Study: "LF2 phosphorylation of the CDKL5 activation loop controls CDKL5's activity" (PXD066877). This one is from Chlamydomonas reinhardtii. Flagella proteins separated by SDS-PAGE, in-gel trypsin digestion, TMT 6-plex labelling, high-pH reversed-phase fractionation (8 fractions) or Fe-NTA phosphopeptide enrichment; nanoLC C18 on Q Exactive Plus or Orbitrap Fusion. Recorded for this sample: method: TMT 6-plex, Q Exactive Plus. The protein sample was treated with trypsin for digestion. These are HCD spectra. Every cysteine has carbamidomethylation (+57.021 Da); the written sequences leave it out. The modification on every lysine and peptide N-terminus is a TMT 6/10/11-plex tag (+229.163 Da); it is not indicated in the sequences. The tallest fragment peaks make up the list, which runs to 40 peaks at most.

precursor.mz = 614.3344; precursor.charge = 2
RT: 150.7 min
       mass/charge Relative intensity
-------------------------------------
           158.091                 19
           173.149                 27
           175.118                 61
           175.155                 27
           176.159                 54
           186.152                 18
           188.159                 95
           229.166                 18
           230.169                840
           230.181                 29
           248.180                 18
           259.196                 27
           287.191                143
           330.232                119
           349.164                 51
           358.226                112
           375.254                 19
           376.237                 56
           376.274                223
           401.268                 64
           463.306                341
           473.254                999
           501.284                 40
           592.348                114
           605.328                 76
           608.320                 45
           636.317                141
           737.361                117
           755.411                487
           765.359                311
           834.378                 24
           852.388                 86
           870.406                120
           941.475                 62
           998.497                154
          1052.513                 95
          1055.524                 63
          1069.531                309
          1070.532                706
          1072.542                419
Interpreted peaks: [(376.274, "y1 +K"), (463.306, "y2 +S"), (592.348, "y3 +E"), (755.411, "y4 +Y"), (941.475, "y6 +AD"), (287.191, "b1 +G"), (358.226, "b2 +A"), (473.254, "b3 +D"), (636.317, "b4 +Y"), (765.359, "b5 +E"), (852.388, "b6 +S"), (834.378, "b6-H2O"), (259.196, "a1"), (330.232, "a2"), (608.320, "a4"), (737.361, "a5"), (605.328, "parent-H2O++"), (230.169, "tag ion")]
Matches: {"GADYESK": "firm"}
Bond coverage: 6 of 6; Neutral mass: 1226.654 Da